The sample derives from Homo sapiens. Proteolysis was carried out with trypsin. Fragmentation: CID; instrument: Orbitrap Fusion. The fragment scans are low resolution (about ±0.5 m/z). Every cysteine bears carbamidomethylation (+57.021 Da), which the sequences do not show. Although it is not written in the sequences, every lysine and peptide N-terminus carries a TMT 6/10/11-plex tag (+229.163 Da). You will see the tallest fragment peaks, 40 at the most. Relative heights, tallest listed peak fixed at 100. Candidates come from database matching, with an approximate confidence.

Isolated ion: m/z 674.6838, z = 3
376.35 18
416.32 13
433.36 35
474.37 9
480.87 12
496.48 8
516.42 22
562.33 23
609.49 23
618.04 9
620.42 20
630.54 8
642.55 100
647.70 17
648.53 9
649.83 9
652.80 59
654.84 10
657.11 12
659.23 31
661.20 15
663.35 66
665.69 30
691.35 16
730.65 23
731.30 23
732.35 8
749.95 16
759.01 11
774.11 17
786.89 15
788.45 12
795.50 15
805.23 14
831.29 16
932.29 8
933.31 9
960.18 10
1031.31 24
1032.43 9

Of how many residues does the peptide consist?
It has 14 residues.

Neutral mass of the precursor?
2021.030 Da = 3 × (m/z − 1.00728).

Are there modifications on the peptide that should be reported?
Yes, record oxidation on M4.

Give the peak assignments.
376.35 [y(1)] | 433.36 [y(2)] | 480.87 [b(7)²⁺] | 516.42 [b(8)²⁺] | 562.33 [y(3)] | 609.49 [b(9)²⁺] | 661.20 [b(4)] | 691.35 [y(4)] | 730.65 [b(11)²⁺] | 795.50 [b(12)²⁺] | 805.23 [y(5)] | 831.29 [b(6)] | 1031.31 [b(8)] | 1032.43 [b(8) iso1]

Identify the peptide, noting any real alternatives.
  NLGM(+15.99)AVEAWNEEGK | firm, 99%